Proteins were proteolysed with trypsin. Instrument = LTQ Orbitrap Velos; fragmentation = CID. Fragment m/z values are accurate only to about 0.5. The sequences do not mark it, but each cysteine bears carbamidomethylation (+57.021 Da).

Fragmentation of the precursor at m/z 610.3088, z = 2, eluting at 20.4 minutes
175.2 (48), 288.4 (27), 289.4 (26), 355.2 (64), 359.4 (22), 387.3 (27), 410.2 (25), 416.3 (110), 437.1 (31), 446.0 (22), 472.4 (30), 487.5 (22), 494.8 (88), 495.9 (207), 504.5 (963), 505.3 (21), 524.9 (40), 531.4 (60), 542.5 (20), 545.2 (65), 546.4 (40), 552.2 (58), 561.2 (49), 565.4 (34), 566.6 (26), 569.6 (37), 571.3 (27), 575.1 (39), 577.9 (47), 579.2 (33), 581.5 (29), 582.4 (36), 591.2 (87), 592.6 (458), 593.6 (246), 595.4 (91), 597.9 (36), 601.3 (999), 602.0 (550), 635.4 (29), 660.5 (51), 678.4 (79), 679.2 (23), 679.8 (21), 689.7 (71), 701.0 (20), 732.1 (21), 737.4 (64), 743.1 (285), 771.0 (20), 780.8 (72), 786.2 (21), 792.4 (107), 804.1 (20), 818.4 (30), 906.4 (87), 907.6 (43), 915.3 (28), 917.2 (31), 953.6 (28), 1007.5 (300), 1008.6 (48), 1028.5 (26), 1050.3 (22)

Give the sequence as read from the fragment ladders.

For precursor m/z 610.3088 and charge 2+: neutral mass 1218.603 Da.

From a start of water plus a proton (19.018), the y ions read from the C-terminal end:
y1 175.2: +156.2 = R
y2 288.4: +113.2 = L/I
y3 359.4: +71.0 = A
y4 416.3: +56.9 = G
y5 531.4: +115.1 = D
y6 678.4: +147.0 = tentatively F, or M(+15.99)
y7 792.4: +114.0 = N
y8 906.4: +114.0 = N
y9 1007.5: +101.1 = T
From the last y ion to the whole peptide (MH+): 212.1 = possibly D + P, or L/I + V

Together the steps give [212.1]TNN[147.0]DGALR, with each open stretch written as its mass. Read L as L or I.

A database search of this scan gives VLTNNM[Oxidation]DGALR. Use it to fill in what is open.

212.1 = VL (calculated 212.152)
147.0 = M[Oxidation] (calculated 147.035)
Its calculated mass is 1218.603 Da, and the precursor gives 1218.603.

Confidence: confident
Peaks accounted for:
m/z 175.2: y1
m/z 288.4: y2
m/z 359.4: y3
m/z 410.2: b4-H2O
m/z 416.3: y4
m/z 504.5: y9++
m/z 531.4: y5
m/z 542.5: b5
m/z 601.3: parent-H2O++
m/z 678.4: y6
m/z 792.4: y7
m/z 906.4: y8
m/z 907.6: y8 isotope
m/z 1007.5: y9
m/z 1008.6: y9 isotope
m/z 1028.5: b10-NH3